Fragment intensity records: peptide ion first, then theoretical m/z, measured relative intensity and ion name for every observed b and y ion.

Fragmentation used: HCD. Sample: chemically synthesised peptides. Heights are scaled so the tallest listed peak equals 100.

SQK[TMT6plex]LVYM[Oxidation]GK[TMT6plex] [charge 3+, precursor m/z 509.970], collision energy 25
216.098	8	b2
287.182	39	b3++
290.670	7	y3++
343.724	43	b4++
372.202	47	y4++
376.276	12	y1
393.258	29	b5++
421.736	5	y5++
433.297	41	y2
474.789	8	b6++
478.278	4	y6++
548.307	7	b7++
573.356	28	b3
580.333	34	y3
656.907	8	y7++
686.440	24	b4
743.396	100	y4
785.508	29	b5
842.464	11	y5
948.572	2	b6

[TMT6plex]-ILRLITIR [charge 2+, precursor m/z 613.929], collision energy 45
175.119	100	y1
288.203	9	y2
343.254	34	b1
363.265	3	b4++
386.264	2	y6++
389.251	6	y3
419.807	4	b5++
442.806	1	y7++
456.338	27	b2
470.331	5	b6++
502.335	8	y4
526.873	4	b7++
612.439	11	b3
615.419	12	y5
725.523	3	b4
771.520	1	y6
838.608	3	b5
884.604	2	y7
939.655	7	b6

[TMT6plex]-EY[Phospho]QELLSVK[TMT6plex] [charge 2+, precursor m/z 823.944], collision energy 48
359.213	100	b1
376.276	65	y1
475.344	22	y2
562.376	33	y3
602.242	35	b2
675.460	14	y4
730.301	36	b3
788.544	4	y5
859.344	62	b4
972.428	17	b5
1085.512	4	b6

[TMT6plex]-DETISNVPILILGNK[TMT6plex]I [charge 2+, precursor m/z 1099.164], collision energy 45
345.197	65	b1
474.240	79	b2
489.360	21	y2
575.287	100	b3
603.403	14	y3
660.424	40	y4
688.371	43	b4
773.508	26	y5
775.404	45	b5
886.592	11	y6
889.446	75	b6
988.515	27	b7
999.676	6	y7
1085.568	3	b8
1112.760	2	y8
1198.652	3	b9
1209.813	9	y9
1311.736	1	b10

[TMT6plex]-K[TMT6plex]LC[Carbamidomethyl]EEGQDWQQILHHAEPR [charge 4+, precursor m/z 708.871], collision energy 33
175.119	16	y1
272.172	51	y2
294.218	3	b1++
305.159	5	y5++
350.760	4	b2++
373.688	3	y6++
401.214	2	y3
430.775	4	b3++
472.251	14	y4
495.296	8	b4++
559.818	14	b5++
587.428	5	b1
588.328	9	b6++
609.310	27	y5
652.358	14	b7++
700.512	2	b2
709.871	100	b8++
746.369	21	y6
802.911	15	b9++
811.423	8	b16+++
854.437	2	b17+++
857.924	2	y14++
859.453	17	y7
866.940	19	b10++
922.445	2	y15++
930.969	11	b11++
972.537	7	y8
987.511	2	b12++
989.585	2	b4
1100.596	7	y9
1118.628	3	b5
1175.649	2	b6
1228.655	2	y10
1303.708	1	b7
1418.735	7	b8
1604.814	1	b9

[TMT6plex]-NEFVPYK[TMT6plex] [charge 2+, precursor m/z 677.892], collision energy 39
344.213	24	b1
376.276	40	y1
473.256	64	b2
539.339	10	y2
620.324	79	b3
636.392	100	y3
719.393	38	b4
735.460	10	y4
816.445	1	b5
882.529	3	y5
979.509	1	b6
1011.571	2	y6

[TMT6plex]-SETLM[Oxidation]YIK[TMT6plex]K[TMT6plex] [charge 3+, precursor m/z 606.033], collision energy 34
317.202	50	b1
367.270	35	y2++
376.276	100	y1
423.812	50	y3++
446.245	65	b2
505.344	75	y4++
547.292	49	b3
578.862	16	y5++
635.404	14	y6++
660.377	62	b4
685.928	17	y7++
720.912	17	b8++
733.534	37	y2
750.449	11	y8++
807.412	15	b5
846.618	15	y3
970.475	6	b6
1009.681	11	y4
1083.559	4	b7
1440.817	8	b8

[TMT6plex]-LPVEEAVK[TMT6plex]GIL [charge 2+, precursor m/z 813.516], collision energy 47
343.254	100	b1
415.289	7	y6++
440.307	12	b2
539.375	11	b3
659.465	27	y4
662.916	2	b8++
668.418	12	b4
691.426	1	b9++
758.534	8	y5
797.461	19	b5
829.571	7	y6
868.498	14	b6
958.613	2	y7
967.566	4	b7
1087.656	3	y8
1186.724	2	y9
1283.777	4	y10

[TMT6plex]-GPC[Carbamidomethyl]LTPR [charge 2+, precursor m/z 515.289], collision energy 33
175.119	41	y1
272.172	22	y2
287.192	31	b1
372.197	4	y6++
373.219	8	y3
486.303	7	y4
544.275	30	b3
657.359	52	b4
743.387	28	y6
758.407	100	b5
855.460	7	b6